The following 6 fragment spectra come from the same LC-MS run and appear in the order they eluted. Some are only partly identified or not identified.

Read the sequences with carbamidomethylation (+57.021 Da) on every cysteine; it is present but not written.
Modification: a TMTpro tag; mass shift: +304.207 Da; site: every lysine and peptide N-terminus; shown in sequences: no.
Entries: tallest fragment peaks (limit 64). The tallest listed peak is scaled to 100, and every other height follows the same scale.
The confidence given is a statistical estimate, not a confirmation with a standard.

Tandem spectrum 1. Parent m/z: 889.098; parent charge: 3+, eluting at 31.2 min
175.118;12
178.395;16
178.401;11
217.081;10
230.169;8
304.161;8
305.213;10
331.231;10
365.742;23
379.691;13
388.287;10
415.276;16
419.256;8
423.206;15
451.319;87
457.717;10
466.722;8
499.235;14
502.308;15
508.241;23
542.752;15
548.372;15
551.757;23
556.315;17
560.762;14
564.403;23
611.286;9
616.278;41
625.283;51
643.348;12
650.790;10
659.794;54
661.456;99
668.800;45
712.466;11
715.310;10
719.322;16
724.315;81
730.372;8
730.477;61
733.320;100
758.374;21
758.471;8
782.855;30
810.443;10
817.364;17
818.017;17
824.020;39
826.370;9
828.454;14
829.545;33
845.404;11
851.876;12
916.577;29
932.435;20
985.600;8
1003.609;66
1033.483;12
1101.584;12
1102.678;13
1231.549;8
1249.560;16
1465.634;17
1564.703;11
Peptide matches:
* NHSDSSTSESEVSSVS(ph)PLK (firm)
From protein: Serine/threonine-protein phosphatase 4 regulatory subunit 2 (PPP4R2, Q9NY27)
Peaks accounted for:
175.118;12 [?]
178.395;16 [?]
178.401;11 [?]
217.081;10 [internal SE]
230.169;8 [?]
304.161;8 [?]
305.213;10 [tag ion]
331.231;10 [y3++]
365.742;23 [y4-H3PO4++]
379.691;13 [b4++]
388.287;10 [?]
415.276;16 [y5-H3PO4++]
419.256;8 [b1+]
423.206;15 [b5++]
451.319;87 [y1+]
457.717;10 [b6-H2O++]
466.722;8 [b6++]
499.235;14 [?]
502.308;15 [y7-H3PO4++]
508.241;23 [b7-H2O++]
542.752;15 [?]
548.372;15 [?]
551.757;23 [b8-H2O++]
556.315;17 [b2+]
560.762;14 [b8++]
564.403;23 [y2+]
611.286;9 [?]
616.278;41 [b9-H2O++]
625.283;51 [b9++]
643.348;12 [b3+]
650.790;10 [?]
659.794;54 [b10-H2O++]
661.456;99 [y3+]
668.800;45 [b10++]
712.466;11 [?]
715.310;10 [?]
719.322;16 [?]
724.315;81 [b11-H2O++]
730.372;8 [?]
730.477;61 [y4-H3PO4+]
733.320;100 [b11++]
758.374;21 [b4+]
758.471;8 [?]
782.855;30 [b12++]
810.443;10 [y4-H2O+]
817.364;17 [b13-H2O++]
818.017;17 [?]
824.020;39 [?]
826.370;9 [b13++]
828.454;14 [y4+]
829.545;33 [y5-H3PO4+]
845.404;11 [b5+]
851.876;12 [?]
916.577;29 [y6-H3PO4+]
932.435;20 [b6+]
985.600;8 [?]
1003.609;66 [y7-H3PO4+]
1033.483;12 [b7+]
1101.584;12 [y7+]
1102.678;13 [y8-H3PO4+]
1231.549;8 [b9-H2O+]
1249.560;16 [b9+]
1465.634;17 [b11+]
1564.703;11 [b12+]

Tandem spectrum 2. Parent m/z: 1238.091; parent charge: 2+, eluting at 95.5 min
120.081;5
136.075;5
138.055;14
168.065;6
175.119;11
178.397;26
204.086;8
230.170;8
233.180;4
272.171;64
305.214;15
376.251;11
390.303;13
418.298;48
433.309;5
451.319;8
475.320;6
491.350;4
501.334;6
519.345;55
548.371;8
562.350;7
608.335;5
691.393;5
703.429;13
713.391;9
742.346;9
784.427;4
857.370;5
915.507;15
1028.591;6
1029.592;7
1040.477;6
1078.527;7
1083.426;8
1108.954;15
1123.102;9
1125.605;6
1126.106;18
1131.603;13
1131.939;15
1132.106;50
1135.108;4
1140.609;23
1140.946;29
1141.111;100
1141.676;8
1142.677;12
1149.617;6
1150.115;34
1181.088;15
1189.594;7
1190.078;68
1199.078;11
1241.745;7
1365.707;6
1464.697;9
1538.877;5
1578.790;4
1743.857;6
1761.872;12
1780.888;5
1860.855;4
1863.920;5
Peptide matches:
* LTPSPDIIVLS(ph)DNEASS(ph)PR (good)
* LTPSPDIIVLS(ph)DNEAS(ph)SPR (speculative)
The fragments leave the site open.
From protein: Transcriptional repressor p66-beta (GATAD2B, Q8WXI9)
Peaks accounted for for the leading candidate:
120.081;5 [?]
136.075;5 [?]
138.055;14 [?]
168.065;6 [?]
175.119;11 [y1+]
178.397;26 [?]
204.086;8 [?]
230.170;8 [?]
233.180;4 [?]
272.171;64 [y2+]
305.214;15 [tag ion]
376.251;11 [?]
390.303;13 [a1+]
418.298;48 [b1+]
433.309;5 [?]
451.319;8 [?]
475.320;6 [?]
491.350;4 [a2+]
501.334;6 [b2-H2O+]
519.345;55 [b2+]
548.371;8 [?]
562.350;7 [?]
608.335;5 [?]
691.393;5 [?]
703.429;13 [b4+]
713.391;9 [?]
742.346;9 [y7-H3PO4+]
784.427;4 [?]
857.370;5 [y8-H3PO4+]
915.507;15 [b6+]
1028.591;6 [b7+]
1029.592;7 [b7+ isotope]
1040.477;6 [?]
1078.527;7 [?]
1083.426;8 [?]
1108.954;15 [?]
1123.102;9 [?]
1125.605;6 [?]
1126.106;18 [?]
1131.603;13 [?]
1131.939;15 [?]
1132.106;50 [?]
1135.108;4 [?]
1140.609;23 [?]
1140.946;29 [?]
1141.111;100 [?]
1141.676;8 [b8+]
1142.677;12 [b8+ isotope]
1149.617;6 [?]
1150.115;34 [?]
1181.088;15 [?]
1189.594;7 [?]
1190.078;68 [?]
1199.078;11 [?]
1241.745;7 [?]
1365.707;6 [?]
1464.697;9 [?]
1538.877;5 [?]
1578.790;4 [?]
1743.857;6 [?]
1761.872;12 [?]
1780.888;5 [?]
1860.855;4 [?]
1863.920;5 [?]

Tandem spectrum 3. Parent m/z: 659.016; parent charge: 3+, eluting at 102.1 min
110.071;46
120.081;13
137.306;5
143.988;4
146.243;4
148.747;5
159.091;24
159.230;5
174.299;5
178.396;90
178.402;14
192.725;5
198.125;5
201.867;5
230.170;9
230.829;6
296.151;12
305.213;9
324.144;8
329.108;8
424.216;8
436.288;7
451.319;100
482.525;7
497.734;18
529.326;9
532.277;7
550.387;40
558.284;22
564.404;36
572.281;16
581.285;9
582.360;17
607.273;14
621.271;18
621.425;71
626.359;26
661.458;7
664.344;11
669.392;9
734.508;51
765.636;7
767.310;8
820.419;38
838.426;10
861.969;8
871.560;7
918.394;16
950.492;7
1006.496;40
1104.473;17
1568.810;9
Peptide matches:
* MS(ph)LSDWHLAVK (tentative)
* MSLS(ph)DWHLAVK (tentative)
The fragments leave the site open.
From protein: Ubiquitin-like protein 7 (UBL7, Q96S82)
Peaks accounted for for the leading candidate:
110.071;46 [imm(H)]
120.081;13 [?]
137.306;5 [?]
143.988;4 [?]
146.243;4 [?]
148.747;5 [?]
159.091;24 [imm(W)]
159.230;5 [?]
174.299;5 [?]
178.396;90 [?]
178.402;14 [?]
192.725;5 [?]
198.125;5 [?]
201.867;5 [?]
230.170;9 [?]
230.829;6 [?]
296.151;12 [internal WH-CO]
305.213;9 [tag ion]
324.144;8 [internal WH]
329.108;8 [?]
424.216;8 [?]
436.288;7 [y5++]
451.319;100 [y1+]
482.525;7 [?]
497.734;18 [?]
529.326;9 [y6++]
532.277;7 [?]
550.387;40 [y2+]
558.284;22 [?]
564.404;36 [?]
572.281;16 [b7-H3PO4++]
581.285;9 [?]
582.360;17 [?]
607.273;14 [?]
621.271;18 [b7++]
621.425;71 [y3+]
626.359;26 [prec-H3PO4+++]
661.458;7 [?]
664.344;11 [b9-H3PO4++]
669.392;9 [?]
734.508;51 [y4+]
765.636;7 [?]
767.310;8 [?]
820.419;38 [b5-H3PO4+]
838.426;10 [?]
861.969;8 [?]
871.560;7 [y5+]
918.394;16 [b5+]
950.492;7 [?]
1006.496;40 [b6-H3PO4+]
1104.473;17 [b6+]
1568.810;9 [?]

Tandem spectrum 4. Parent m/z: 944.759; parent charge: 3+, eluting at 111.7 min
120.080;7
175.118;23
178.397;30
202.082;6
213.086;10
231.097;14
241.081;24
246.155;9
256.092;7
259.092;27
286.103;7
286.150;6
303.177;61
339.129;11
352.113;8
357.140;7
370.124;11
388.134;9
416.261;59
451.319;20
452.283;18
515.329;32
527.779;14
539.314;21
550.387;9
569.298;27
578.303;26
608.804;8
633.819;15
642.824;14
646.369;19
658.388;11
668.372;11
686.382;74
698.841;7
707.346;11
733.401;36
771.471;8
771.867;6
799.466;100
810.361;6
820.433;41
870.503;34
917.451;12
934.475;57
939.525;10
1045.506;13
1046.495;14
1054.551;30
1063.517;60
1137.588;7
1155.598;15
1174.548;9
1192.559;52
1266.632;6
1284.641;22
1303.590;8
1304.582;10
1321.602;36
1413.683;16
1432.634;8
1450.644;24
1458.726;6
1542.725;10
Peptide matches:
* FSFLAS(ph)DTEEEEENSSMVLGAR (firm)
From protein: Histone-lysine N-methyltransferase SETD1A (SETD1A, O15047)
Peaks accounted for:
120.080;7 [imm(F)]
175.118;23 [y1+]
178.397;30 [?]
202.082;6 [internal NS]
213.086;10 [internal TE-H2O]
231.097;14 [internal TE]
241.081;24 [internal EE-H2O]
246.155;9 [y2+]
256.092;7 [?]
259.092;27 [internal EE]
286.103;7 [?]
286.150;6 [y3-NH3+]
303.177;61 [y3+]
339.129;11 [?]
352.113;8 [?]
357.140;7 [?]
370.124;11 [internal EEE-H2O]
388.134;9 [internal EEE]
416.261;59 [y4+]
451.319;20 [?]
452.283;18 [b1+]
515.329;32 [y5+]
527.779;14 [?]
539.314;21 [b2+]
550.387;9 [?]
569.298;27 [?]
578.303;26 [?]
608.804;8 [?]
633.819;15 [?]
642.824;14 [?]
646.369;19 [y6+]
658.388;11 [a3+]
668.372;11 [b3-H2O+]
686.382;74 [b3+]
698.841;7 [?]
707.346;11 [?]
733.401;36 [y7+]
771.471;8 [a4+]
771.867;6 [?]
799.466;100 [b4+]
810.361;6 [?]
820.433;41 [y8+]
870.503;34 [b5+]
917.451;12 [y9-NH3+]
934.475;57 [y9+]
939.525;10 [b6-H3PO4+]
1045.506;13 [y10-H2O+]
1046.495;14 [y10-NH3+]
1054.551;30 [b7-H3PO4+]
1063.517;60 [y10+]
1137.588;7 [?]
1155.598;15 [b8-H3PO4+]
1174.548;9 [y11-H2O+]
1192.559;52 [y11+]
1266.632;6 [?]
1284.641;22 [b9-H3PO4+]
1303.590;8 [y12-H2O+]
1304.582;10 [y12-NH3+]
1321.602;36 [y12+]
1413.683;16 [b10-H3PO4+]
1432.634;8 [y13-H2O+]
1450.644;24 [y13+]
1458.726;6 [?]
1542.725;10 [b11-H3PO4+]

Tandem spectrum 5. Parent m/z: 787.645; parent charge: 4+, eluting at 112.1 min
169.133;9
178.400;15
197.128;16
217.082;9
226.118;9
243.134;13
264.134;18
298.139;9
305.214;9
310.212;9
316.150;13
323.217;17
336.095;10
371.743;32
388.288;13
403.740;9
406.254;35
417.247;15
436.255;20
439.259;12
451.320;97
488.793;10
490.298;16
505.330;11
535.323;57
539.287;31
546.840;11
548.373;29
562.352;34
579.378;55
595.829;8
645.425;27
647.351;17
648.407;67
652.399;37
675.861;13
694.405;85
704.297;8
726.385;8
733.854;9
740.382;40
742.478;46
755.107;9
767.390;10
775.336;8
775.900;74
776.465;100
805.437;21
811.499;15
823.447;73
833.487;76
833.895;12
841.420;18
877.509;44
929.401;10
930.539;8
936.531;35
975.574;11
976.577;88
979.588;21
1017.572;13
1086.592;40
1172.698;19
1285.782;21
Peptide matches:
* MVIQGPSS(ph)PQGEAMVTDVLEDQK (good)
From protein: TP53-binding protein 1 (TP53BP1, Q12888)
Peaks accounted for:
169.133;9 [?]
178.400;15 [?]
197.128;16 [?]
217.082;9 [internal TD]
226.118;9 [internal PQ]
243.134;13 [internal LE]
264.134;18 [?]
298.139;9 [internal VTD-H2O]
305.214;9 [tag ion]
310.212;9 [?]
316.150;13 [internal VTD]
323.217;17 [?]
336.095;10 [?]
371.743;32 [?]
388.288;13 [?]
403.740;9 [?]
406.254;35 [?]
417.247;15 [?]
436.255;20 [b1+]
439.259;12 [?]
451.320;97 [y1+]
488.793;10 [?]
490.298;16 [?]
505.330;11 [?]
535.323;57 [b2+]
539.287;31 [?]
546.840;11 [?]
548.373;29 [?]
562.352;34 [y2-NH3+]
579.378;55 [y2+]
595.829;8 [?]
645.425;27 [?]
647.351;17 [?]
648.407;67 [b3+]
652.399;37 [?]
675.861;13 [?]
694.405;85 [y3+]
704.297;8 [?]
726.385;8 [?]
733.854;9 [?]
740.382;40 [?]
742.478;46 [?]
755.107;9 [?]
767.390;10 [?]
775.336;8 [?]
775.900;74 [?]
776.465;100 [b4+]
805.437;21 [y4-H2O+]
811.499;15 [?]
823.447;73 [y4+]
833.487;76 [b5+]
833.895;12 [?]
841.420;18 [?]
877.509;44 [?]
929.401;10 [?]
930.539;8 [b6+]
936.531;35 [y5+]
975.574;11 [?]
976.577;88 [?]
979.588;21 [?]
1017.572;13 [b7+]
1086.592;40 [b8-H3PO4+]
1172.698;19 [?]
1285.782;21 [?]

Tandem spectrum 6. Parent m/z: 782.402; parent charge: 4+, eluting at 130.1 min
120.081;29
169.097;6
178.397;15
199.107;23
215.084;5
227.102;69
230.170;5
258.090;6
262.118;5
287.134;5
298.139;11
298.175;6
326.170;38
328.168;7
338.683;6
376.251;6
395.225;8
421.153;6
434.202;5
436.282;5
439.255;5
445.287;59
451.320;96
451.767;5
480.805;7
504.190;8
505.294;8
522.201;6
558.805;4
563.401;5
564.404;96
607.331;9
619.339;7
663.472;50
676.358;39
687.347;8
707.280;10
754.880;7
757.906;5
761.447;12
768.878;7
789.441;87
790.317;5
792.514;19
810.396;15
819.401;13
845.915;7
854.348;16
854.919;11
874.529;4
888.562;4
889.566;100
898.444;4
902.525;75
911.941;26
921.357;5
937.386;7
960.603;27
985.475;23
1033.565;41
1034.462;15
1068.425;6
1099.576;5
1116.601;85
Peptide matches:
* AENGLLMT(ph)PCYTANFVAPEVLK (firm)
Peaks accounted for:
120.081;29 [imm(F)]
169.097;6 [internal AP]
178.397;15 [?]
199.107;23 [internal PE-CO]
215.084;5 [?]
227.102;69 [internal PE]
230.170;5 [?]
258.090;6 [internal PC]
262.118;5 [internal NF]
287.134;5 [internal TAN]
298.139;11 [internal APE]
298.175;6 [?]
326.170;38 [internal PEV]
328.168;7 [?]
338.683;6 [?]
376.251;6 [b1+]
395.225;8 [?]
421.153;6 [internal PCY]
434.202;5 [internal TANF]
436.282;5 [y5-H2O++]
439.255;5 [internal PEVL]
445.287;59 [y5++]
451.320;96 [y1+]
451.767;5 [?]
480.805;7 [y6++]
504.190;8 [?]
505.294;8 [b2+]
522.201;6 [internal PCYT]
558.805;4 [?]
563.401;5 [?]
564.404;96 [y2+]
607.331;9 [?]
619.339;7 [b3+]
663.472;50 [y3+]
676.358;39 [b4+]
687.347;8 [?]
707.280;10 [internal PCYTAN]
754.880;7 [?]
757.906;5 [prec-H3PO4++++]
761.447;12 [a5+]
768.878;7 [?]
789.441;87 [b5+]
790.317;5 [?]
792.514;19 [y4+]
810.396;15 [?]
819.401;13 [?]
845.915;7 [?]
854.348;16 [?]
854.919;11 [?]
874.529;4 [a6+]
888.562;4 [?]
889.566;100 [y5+]
898.444;4 [?]
902.525;75 [b6+]
911.941;26 [?]
921.357;5 [?]
937.386;7 [?]
960.603;27 [y6+]
985.475;23 [?]
1033.565;41 [b7+]
1034.462;15 [?]
1068.425;6 [?]
1099.576;5 [?]
1116.601;85 [b8-H3PO4+]

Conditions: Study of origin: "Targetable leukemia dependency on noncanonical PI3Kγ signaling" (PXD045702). Organism(s): Homo sapiens. Sample conditions: extract: phosphopeptide enrichment (Fe-NTA). Digestion: trypsin. Instrument used: Orbitrap Fusion Lumos. Fragmentation used: HCD.